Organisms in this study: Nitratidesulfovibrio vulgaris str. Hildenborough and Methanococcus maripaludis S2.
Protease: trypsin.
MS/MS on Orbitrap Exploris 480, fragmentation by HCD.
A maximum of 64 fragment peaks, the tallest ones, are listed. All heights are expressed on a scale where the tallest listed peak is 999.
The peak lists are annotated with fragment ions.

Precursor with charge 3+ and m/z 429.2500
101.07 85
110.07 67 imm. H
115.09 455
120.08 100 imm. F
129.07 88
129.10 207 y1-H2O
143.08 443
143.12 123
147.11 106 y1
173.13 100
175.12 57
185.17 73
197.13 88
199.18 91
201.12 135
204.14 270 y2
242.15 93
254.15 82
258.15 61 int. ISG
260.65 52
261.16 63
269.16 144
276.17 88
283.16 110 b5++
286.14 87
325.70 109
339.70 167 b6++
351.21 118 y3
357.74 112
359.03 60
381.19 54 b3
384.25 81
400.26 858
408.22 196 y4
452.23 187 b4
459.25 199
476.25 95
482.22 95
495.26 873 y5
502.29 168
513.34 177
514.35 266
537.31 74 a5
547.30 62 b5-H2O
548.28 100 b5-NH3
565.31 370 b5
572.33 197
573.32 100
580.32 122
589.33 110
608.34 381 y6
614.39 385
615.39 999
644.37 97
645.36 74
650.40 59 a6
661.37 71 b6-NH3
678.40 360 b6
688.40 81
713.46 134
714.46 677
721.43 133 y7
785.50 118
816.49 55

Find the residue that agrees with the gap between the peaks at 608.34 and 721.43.
The residue mass of leucine or isoleucine (L/I) is 113.08, which matches the gap of 113.09.

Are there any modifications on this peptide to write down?
The answer is no.

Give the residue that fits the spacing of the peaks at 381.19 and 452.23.
Delta = 71.04; match: alanine (A) (residue mass 71.04).

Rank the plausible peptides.
KDHALLISGFGK (prob. 99%)
Likely co-fragmented peptide: GADVEKVIEATR (3+), giving b2 129.07, y1 175.12, y2 276.17, y4 476.25, y5 589.33, y6 688.40, y7 816.49